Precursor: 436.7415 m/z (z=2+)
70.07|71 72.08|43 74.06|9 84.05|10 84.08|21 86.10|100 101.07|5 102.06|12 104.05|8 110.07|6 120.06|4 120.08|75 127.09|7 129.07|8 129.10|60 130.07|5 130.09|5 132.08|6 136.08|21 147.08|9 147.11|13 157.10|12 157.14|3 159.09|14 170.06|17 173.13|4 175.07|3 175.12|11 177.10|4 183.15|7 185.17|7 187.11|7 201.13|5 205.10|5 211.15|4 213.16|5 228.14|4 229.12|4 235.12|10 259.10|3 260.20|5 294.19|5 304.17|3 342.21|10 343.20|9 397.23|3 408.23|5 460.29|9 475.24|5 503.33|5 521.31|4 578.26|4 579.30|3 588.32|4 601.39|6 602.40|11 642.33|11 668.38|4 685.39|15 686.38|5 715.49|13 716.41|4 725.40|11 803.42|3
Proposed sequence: FGFIFNK 0.80; alternatively other 0.20
Fragment ions: 147.11 -> y1, 408.23 -> y3, 521.31 -> y4, 668.38 -> y5, 725.40 -> y6, 205.10 -> b2, 129.10 -> y1-H2O, 130.09 -> y1-NH3, 177.10 -> a2, 84.08 -> K-NH3 immonium, 86.10 -> L/I immonium, 120.08 -> F immonium

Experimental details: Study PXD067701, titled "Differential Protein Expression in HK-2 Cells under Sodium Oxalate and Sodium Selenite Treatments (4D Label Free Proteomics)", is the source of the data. Origin (species): Homo sapiens. Sample details: strain: HK-2; material: cells. The proteins underwent trypsin digestion. Measured on Q Exactive (HCD).